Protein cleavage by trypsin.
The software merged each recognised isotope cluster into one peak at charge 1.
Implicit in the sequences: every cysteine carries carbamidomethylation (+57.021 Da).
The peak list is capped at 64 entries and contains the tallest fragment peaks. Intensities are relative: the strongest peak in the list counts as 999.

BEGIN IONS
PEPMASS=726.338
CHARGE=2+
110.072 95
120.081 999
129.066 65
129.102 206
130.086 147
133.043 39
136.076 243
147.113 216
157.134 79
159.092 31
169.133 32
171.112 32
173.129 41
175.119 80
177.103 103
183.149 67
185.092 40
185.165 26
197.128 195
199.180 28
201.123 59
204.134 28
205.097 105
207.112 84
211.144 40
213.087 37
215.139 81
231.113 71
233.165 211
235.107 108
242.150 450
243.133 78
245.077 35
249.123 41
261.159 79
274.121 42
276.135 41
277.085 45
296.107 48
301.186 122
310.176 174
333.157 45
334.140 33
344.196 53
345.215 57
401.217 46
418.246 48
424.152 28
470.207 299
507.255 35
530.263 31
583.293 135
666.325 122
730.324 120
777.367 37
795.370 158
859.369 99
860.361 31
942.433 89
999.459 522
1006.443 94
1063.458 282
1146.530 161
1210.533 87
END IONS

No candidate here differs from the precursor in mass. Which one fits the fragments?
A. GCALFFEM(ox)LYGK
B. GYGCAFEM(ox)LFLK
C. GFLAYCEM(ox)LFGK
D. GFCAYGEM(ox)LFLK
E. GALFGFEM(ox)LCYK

Select E (GALFGFEM(ox)LCYK).

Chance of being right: 0.99
Assigned peaks: y1+ 147.11, y2+ 310.18, y3+ 470.21, y4+ 583.29, y5+ 730.32, y6+ 859.37, y7+ 1006.44, y8+ 1063.46, y9+ 1210.53, b2+ 129.07, b3+ 242.15, y1-H2O+ 129.10, y1-NH3+ 130.09, y5-CH4SO+ 666.33, y6-CH4SO+ 795.37, y7-CH4SO+ 942.43, y8-CH4SO+ 999.46, y9-CH4SO+ 1146.53, internal FG-CO 177.10, internal FG 205.10, internal LF-CO 233.17, internal LF 261.16, internal LC 274.12, internal EM(ox) 277.09, internal GFE 334.14, internal FEM(ox) 424.15, immonium F 120.08, immonium C(cam) 133.04, immonium Y 136.08